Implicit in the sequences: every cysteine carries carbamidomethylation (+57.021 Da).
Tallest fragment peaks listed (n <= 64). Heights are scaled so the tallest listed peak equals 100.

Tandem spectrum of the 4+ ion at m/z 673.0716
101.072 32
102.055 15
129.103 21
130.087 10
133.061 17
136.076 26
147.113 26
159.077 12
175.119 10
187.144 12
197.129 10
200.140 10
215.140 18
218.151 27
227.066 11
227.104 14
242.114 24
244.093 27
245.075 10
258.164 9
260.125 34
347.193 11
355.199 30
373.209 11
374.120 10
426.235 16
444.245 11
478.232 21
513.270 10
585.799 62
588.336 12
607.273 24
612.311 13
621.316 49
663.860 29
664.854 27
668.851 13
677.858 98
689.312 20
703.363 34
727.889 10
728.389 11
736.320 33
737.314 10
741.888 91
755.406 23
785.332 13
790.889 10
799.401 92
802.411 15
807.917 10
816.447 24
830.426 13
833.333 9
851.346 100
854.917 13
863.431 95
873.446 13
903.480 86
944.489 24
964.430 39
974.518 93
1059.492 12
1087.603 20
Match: LRQLEDERNSLQDQLDEEMEAK
Estimated confidence: 0.99
Mods: none | Chemical formula: C109H181N33O44S | Precursor mass error: -3.3 ppm | Matched intensity: 54% | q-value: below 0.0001 | Source protein: Myosin-11 (Myh11, O08638) | Location: 1338-1359 | Organism: Mus musculus | Measured neutral mass: 2688.257 Da
Ions assigned: 147.113 = y1 | 218.151 = y2 | 347.193 = y3 | 478.232 = y4 | 607.273 = y5 | 736.320 = y6 | 851.346 = y7 | 964.430 = y8 | 755.406 = b6 | 621.316 = b10++ | 677.858 = b11++ | 741.888 = b12++ | 799.401 = b13++ | 863.431 = b14++ | 129.103 = y1-H2O | 130.087 = y1-NH3 | 200.140 = y2-H2O | 833.333 = y7-H2O | 612.311 = b10-H2O++ | 668.851 = b11-H2O++ | 790.889 = b13-NH3++ | 854.917 = b14-NH3++ | 227.066 = int ED-H2O | 244.093 = int QD | 245.075 = int ED | 374.120 = int EDE | 101.072 = imm Q | 102.055 = imm E
Probably co-isolated: SATLASIDAELQK, 2+, precursor 673.86. Ions: 159.077 = b2 | 260.125 = b3 | 373.209 = b4 | 444.245 = b5 | 588.336 = y5 | 703.363 = y6 | 816.447 = y7 | 830.426 = b9 | 903.480 = y8 | 974.518 = y9 | 1087.603 = y10

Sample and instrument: Material from Mus musculus was analysed. Sample conditions: genotype: wild type; health: healthy. Enzyme used for proteolysis: trypsin. Acquisition details: instrument Q Exactive HF-X, fragmentation HCD.